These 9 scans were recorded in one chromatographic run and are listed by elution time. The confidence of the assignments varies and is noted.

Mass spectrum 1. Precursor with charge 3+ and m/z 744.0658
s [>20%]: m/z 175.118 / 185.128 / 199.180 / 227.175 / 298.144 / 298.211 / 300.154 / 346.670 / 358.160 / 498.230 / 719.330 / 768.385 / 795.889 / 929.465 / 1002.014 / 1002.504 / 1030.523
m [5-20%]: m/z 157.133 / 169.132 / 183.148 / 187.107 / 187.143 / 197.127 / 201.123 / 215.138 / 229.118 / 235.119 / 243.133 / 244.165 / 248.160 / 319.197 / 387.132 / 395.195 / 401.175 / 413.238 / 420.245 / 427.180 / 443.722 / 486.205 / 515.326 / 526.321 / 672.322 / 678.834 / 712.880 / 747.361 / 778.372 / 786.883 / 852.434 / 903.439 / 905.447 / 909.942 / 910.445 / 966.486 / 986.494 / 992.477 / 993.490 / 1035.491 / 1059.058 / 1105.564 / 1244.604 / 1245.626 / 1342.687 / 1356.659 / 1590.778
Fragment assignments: 199.18 a2; 227.18 b2; 248.16 y2; 298.21 b3; 300.15 internal ALD; 319.20 y3; 413.24 internal LALD; 420.25 y4; 486.21 internal HGYQ; 526.32 b5; 678.83 y13++; 747.36 y14++; 768.39 y7; 786.88 y15-H2O++; 795.89 y15++; 852.43 y16++; 905.45 y8; 909.94 y17++; 910.45 y17++ isotope; 966.49 y18++; 992.48 y9; 993.49 y19-NH3++; 1002.01 y19++; 1105.56 y10; 1356.66 y13; 1590.78 y15
Top hit: ILALDLPHGGHLSHGYQTATK with an M+1 precursor
Probability: 99%
Backbone bonds with an ion: 14 of 20

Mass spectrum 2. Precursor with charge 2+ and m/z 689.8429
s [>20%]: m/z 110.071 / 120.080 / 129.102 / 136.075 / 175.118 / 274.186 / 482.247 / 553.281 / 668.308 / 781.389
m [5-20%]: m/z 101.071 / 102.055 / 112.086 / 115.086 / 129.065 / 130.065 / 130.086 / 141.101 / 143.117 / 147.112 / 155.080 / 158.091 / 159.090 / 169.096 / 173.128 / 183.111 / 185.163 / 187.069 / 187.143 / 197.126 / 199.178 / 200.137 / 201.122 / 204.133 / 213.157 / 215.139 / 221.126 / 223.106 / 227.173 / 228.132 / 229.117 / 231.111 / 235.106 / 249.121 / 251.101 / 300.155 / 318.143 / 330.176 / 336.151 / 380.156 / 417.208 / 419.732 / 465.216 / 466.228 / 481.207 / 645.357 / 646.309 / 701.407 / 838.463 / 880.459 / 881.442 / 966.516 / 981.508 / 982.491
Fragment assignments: 110.07 immonium H; 112.09 immonium R-NH3; 120.08 immonium F; 136.08 immonium Y; 158.09 y1-NH3; 173.13 internal TV-CO; 175.12 y1; 183.11 internal TV-H2O; 185.16 internal VI-CO; 187.07 internal DA; 201.12 internal TV; 213.16 internal VI; 221.13 internal FT-CO; 223.11 a2; 229.12 internal ID; 231.11 internal FT-H2O; 235.11 internal SF; 249.12 internal FT; 251.10 b2; 300.16 internal IDA; 318.14 internal SFT-H2O; 336.15 internal SFT; 380.16 b3-H2O; 465.22 y4-NH3; 481.21 b4-H2O; 482.25 y4; 553.28 y5; 668.31 y6; 781.39 y7; 880.46 y8; 981.51 y9
Top hit: YSFTVIDAP[+15.9949]GHR
Probability: 55%
Close rivals: YSFTVIDAPGH[+15.9949]R, probability 15%; anything else, probability 30%
These differ only in where the modification sits.

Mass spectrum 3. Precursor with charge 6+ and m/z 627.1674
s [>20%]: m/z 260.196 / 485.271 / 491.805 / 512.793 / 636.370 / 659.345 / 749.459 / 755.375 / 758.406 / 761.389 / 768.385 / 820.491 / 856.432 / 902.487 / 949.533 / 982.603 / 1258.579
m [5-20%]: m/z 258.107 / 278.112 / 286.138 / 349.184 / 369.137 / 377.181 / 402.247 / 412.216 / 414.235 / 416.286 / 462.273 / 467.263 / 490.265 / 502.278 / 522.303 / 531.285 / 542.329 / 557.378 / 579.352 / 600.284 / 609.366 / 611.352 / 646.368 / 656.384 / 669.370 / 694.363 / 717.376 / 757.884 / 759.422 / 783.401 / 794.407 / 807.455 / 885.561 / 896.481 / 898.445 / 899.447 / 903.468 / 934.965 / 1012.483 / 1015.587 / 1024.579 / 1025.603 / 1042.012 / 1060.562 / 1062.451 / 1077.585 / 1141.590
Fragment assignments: 258.11 internal QE; 260.20 y2; 278.11 internal GYG; 286.14 b3; 377.18 internal GYGV; 412.22 internal DKAP; 414.24 b4; 416.29 y4; 467.26 b5-H2O; 485.27 b5; 512.79 b10++; 579.35 y5; 636.37 y6; 646.37 b13++; 749.46 y7; 761.39 b23+++; 768.39 b8; 794.41 b24+++; 820.49 y8; 856.43 b26+++; 896.48 b9; 902.49 b17-H2O++; 949.53 y9; 1024.58 b10; 1060.56 y10-NH3; 1077.59 y10; 1141.59 b23++
Top hit: LGDKAPADKKPVAFVFHGGSGSDVADIQEAIGYGVIK with an M+1 precursor
Probability: 99%
Backbone bonds with an ion: 18 of 36

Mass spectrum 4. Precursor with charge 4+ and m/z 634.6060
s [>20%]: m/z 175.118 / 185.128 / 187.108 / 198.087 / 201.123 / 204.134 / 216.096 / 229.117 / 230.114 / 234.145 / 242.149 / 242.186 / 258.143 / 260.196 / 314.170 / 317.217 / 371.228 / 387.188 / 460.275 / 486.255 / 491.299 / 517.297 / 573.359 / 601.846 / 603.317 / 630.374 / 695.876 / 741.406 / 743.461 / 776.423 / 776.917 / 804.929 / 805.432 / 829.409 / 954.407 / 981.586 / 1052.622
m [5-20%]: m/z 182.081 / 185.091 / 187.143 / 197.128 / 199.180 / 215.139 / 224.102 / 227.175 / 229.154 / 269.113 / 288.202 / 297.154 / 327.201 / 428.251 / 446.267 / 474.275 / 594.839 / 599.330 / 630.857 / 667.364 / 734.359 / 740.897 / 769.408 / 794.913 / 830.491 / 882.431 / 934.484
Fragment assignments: 201.12 a2; 229.12 b2; 242.19 y2-H2O; 258.14 internal TGV; 260.20 y2; 314.17 internal IAE; 371.23 y3-H2O; 387.19 b4; 460.28 y4; 486.26 b5; 573.36 y5; 594.84 b11++; 695.88 b13++; 743.46 y7; 769.41 b14++; 804.93 b15++; 805.43 b15++ isotope; 830.49 y8
Top hit: VETGVIKPGIH[+57.0215]AMFAPSGIIAEIK
Probability: 45%
Close rivals: VETGVIKPGIHAM[+57.0215]FAPSGIIAEIK, probability 20%; VETGVIK[+57.0215]PGIHAMFAPSGIIAEIK, probability 5%; anything else, probability 30%
These differ only in where the modification sits.

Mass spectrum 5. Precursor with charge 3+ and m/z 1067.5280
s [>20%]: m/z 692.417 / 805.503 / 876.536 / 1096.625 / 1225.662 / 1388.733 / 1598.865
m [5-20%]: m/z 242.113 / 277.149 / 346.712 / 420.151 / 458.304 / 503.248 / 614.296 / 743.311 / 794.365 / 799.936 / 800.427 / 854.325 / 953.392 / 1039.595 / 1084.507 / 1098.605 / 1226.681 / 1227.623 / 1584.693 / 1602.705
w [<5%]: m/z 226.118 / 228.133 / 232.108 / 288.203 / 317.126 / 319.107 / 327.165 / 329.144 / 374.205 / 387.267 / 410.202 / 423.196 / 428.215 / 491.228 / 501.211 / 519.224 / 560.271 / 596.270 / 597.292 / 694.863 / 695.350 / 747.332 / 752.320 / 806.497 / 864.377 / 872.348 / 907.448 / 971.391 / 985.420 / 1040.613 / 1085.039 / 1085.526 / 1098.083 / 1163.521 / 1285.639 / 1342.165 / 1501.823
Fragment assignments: 242.11 b3-H2O; 288.20 y2; 317.13 internal GC[+57.0215]V; 319.11 internal TGC[+57.0215]; 329.14 internal GDGV; 346.71 y6++; 374.21 internal PIY; 387.27 y3; 420.15 b4; 458.30 y4; 491.23 a5; 501.21 b5-H2O; 503.25 internal PIYE; 519.22 b5; 560.27 internal PIYEG; 614.30 b6-H2O; 692.42 y6; 694.86 y12++; 743.31 b15-H2O++; 747.33 b7; 752.32 b15++; 799.94 y14++; 805.50 y7; 876.54 y8; 1039.60 y9; 1096.63 y10; 1098.08 y20++; 1225.66 y11; 1227.62 y23++; 1388.73 y12; 1501.82 y13; 1584.69 b16-H2O; 1598.87 y14; 1602.71 b16
Top hit: TTGC[+57.0215]VLDSGDGVSH[+15.9949]TVPIYEGYALPHAVIR
Probability: 70%
Close rivals: anything else, probability 30%

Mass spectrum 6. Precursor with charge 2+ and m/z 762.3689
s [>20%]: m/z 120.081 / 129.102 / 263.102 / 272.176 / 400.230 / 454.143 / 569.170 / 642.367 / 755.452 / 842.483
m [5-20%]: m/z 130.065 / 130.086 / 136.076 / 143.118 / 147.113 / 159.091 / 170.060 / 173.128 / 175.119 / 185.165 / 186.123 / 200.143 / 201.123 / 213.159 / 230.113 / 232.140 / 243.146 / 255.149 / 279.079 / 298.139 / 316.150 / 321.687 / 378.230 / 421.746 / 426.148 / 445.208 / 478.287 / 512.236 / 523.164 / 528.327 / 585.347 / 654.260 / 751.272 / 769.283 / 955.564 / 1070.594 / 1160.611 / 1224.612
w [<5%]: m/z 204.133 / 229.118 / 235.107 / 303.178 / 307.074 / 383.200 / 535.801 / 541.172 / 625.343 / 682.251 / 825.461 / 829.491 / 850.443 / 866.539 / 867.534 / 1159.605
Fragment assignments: 120.08 immonium F; 136.08 immonium Y; 173.13 internal IS-CO; 175.12 y1; 186.12 internal GK; 201.12 internal IS; 229.12 internal DI; 232.14 y2; 235.11 internal FD-CO; 243.15 internal GGK; 263.10 internal FD; 279.08 a2; 298.14 internal DIS-H2O; 303.18 y3; 307.07 b2; 316.15 internal DIS; 321.69 y7++; 378.23 y8++; 383.20 y4-NH3; 400.23 y4; 421.75 y9++; 426.15 a3; 454.14 b3; 478.29 y10++; 528.33 y5; 535.80 y11++; 541.17 a4; 569.17 b4; 585.35 y6; 625.34 y7-NH3; 642.37 y7; 654.26 a5; 682.25 b5; 751.27 b6-H2O; 755.45 y8; 769.28 b6; 825.46 y9-NH3; 842.48 y9; 955.56 y10; 1070.59 y11
Top hit: C[+39.9949]YFDISIGGKPAGR
Probability: 75%
Close rivals: anything else, probability 25%

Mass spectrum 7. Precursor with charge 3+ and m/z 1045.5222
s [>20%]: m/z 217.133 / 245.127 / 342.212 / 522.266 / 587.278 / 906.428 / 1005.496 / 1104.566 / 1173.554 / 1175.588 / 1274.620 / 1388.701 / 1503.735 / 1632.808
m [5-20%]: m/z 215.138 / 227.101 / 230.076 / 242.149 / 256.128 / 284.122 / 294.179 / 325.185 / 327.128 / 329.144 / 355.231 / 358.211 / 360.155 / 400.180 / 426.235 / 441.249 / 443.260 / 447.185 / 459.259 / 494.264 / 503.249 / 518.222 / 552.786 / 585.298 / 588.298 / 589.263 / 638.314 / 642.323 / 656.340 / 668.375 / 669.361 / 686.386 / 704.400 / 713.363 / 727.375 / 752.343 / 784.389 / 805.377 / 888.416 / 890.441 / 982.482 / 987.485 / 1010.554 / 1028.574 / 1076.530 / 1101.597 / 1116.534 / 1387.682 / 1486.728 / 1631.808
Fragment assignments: 215.14 internal LT; 217.13 internal PF-CO; 230.08 internal ND; 245.13 internal PF; 256.13 internal PE[+57.0215]-CO; 284.12 internal PE[+57.0215]; 294.18 y2; 327.13 internal NDP; 329.14 internal VND; 358.21 internal PFL; 360.16 internal DPF; 400.18 internal AVND; 447.19 internal PE[+57.0215]Y; 459.26 internal PFLT; 503.25 b10++; 518.22 internal PE[+57.0215]YA; 522.27 b5; 552.79 b11++; 585.30 y4; 587.28 y9++; 588.30 b12++; 589.26 internal PE[+57.0215]YAA; 656.34 y5; 727.38 y6; 805.38 b8; 888.42 b9-H2O; 890.44 y7; 906.43 b9; 987.49 b10-H2O; 1005.50 b10; 1104.57 b11; 1173.55 y9; 1175.59 b12; 1274.62 y10; 1387.68 y11; 1388.70 b14; 1486.73 b15-NH3; 1503.74 b15; 1631.81 y13; 1632.81 y13 isotope
Top hit: AALEHPDATVVAVNDPFLTPE[+57.0215]YAAYQFK
Probability: 75%
Close rivals: anything else, probability 25%

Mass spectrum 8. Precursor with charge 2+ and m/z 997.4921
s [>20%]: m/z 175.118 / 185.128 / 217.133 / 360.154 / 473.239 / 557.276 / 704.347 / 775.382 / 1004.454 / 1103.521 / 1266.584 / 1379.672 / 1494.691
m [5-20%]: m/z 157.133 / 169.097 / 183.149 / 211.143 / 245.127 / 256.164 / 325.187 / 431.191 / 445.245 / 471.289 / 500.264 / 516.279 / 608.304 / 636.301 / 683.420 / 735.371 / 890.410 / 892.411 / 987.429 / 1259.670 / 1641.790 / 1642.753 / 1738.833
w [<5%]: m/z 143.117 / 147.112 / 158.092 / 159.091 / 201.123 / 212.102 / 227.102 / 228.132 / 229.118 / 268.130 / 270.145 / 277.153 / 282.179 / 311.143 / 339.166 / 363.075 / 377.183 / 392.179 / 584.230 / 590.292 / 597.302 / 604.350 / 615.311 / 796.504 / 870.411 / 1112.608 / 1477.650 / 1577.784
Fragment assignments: 157.13 a2; 158.09 y1-NH3; 169.10 internal AP; 175.12 y1; 185.13 b2; 201.12 internal DL-CO; 217.13 internal PF-CO; 229.12 internal DL; 245.13 internal PF; 256.16 b3; 277.15 internal LY; 311.14 y2-NH3; 360.15 internal PFD; 377.18 internal YVN; 392.18 internal DLY; 431.19 internal APFD; 473.24 internal PFDL; 500.26 y4; 557.28 y5; 597.30 b6-H2O; 615.31 b6; 636.30 internal PFDLY; 704.35 y6; 735.37 internal PFDLYV; 775.38 y7; 890.41 y8; 987.43 y9-NH3; 1004.45 y9; 1103.52 y10; 1266.58 y11; 1379.67 y12; 1477.65 y13-NH3; 1494.69 y13; 1738.83 y15
Top hit: LAAPFDLYVNDAFGTAH[+15.9949]R
Probability: 75%
Close rivals: anything else, probability 25%

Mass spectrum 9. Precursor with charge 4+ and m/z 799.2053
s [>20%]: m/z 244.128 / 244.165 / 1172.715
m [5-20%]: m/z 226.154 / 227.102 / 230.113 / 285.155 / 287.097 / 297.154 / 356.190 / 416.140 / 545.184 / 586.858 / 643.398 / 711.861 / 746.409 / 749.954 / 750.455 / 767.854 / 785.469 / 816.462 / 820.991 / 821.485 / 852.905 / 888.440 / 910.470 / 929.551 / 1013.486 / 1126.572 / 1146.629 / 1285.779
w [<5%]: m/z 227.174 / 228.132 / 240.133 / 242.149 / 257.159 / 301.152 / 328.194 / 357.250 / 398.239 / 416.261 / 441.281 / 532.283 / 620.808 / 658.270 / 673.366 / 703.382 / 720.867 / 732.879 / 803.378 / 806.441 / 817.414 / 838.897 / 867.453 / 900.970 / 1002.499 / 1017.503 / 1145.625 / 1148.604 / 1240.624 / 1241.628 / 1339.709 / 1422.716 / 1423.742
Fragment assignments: 226.15 y2-H2O; 244.17 y2; 285.16 internal LGN; 357.25 y3; 398.24 internal LLGN; 416.26 y7-NH3++; 586.86 y10++; 620.81 b11++; 643.40 y11++; 703.38 internal PNIH[+57.0215]AI; 711.86 b13-H2O++; 720.87 b13++; 749.95 y14++; 750.46 y14++ isotope; 785.47 y15++; 820.99 y16++; 1126.57 b10; 1172.72 y10; 1240.62 b11; 1241.63 b11 isotope; 1285.78 y11; 1422.72 b13-H2O
Top hit: NDEELNKLLGNVTIAAGGVLPNIH[+57.0215]AILLPK
Probability: 35%
Close rivals: anything else, probability 65%

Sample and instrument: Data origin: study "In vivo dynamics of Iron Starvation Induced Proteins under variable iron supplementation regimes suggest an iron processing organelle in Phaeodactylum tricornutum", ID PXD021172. The material is from Phaeodactylum tricornutum. Recorded for this sample: material: cells. Proteolysis was carried out with trypsin. Instrument | Q Exactive Plus.